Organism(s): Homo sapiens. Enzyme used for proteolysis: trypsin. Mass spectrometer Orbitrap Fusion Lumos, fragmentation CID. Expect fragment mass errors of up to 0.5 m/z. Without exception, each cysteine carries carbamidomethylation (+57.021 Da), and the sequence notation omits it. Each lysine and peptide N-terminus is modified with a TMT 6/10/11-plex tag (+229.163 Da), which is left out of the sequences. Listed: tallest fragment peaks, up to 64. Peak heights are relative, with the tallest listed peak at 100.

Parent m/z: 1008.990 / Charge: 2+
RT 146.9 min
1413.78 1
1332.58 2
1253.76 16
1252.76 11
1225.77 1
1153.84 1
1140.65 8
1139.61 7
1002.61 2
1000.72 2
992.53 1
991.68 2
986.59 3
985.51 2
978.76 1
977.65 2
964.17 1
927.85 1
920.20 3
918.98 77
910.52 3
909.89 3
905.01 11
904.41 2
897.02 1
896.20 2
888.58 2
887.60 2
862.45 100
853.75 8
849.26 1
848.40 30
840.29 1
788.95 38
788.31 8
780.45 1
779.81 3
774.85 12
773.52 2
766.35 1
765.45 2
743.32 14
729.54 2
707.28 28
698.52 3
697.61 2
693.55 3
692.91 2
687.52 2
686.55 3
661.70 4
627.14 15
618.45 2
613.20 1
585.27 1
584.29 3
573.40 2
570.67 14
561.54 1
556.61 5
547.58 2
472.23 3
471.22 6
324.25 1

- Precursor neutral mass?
  In daltons, 2015.965, from (m/z − 1.00728) × 2.

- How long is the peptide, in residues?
  14 amino acid residues.

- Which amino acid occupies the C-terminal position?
  Tyrosine, symbol Y.

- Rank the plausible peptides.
  SQQLSNDHICYFLY
Estimated confidence: 0.99
Also possible: n/a

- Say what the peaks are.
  {"570.67": "b8 2+", "627.14": "b9 2+", "686.55": "b4", "687.52": "b4 13C", "707.28": "b10 2+", "887.60": "b6", "888.58": "b6 13C", "1002.61": "b7", "1139.61": "b8", "1252.76": "b9"}

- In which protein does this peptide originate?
  Mitogen-activated protein kinase 3 (MAPK3, P27361), residues 135 to 148.

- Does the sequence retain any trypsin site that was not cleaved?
  Missed cleavages: none.

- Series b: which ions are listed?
  b4, b6, b7, b8, b9 and b10.

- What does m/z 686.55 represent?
  The ion observed at m/z 686.55 is b4. It represents the first 4 residues (SQQL), charge 1+.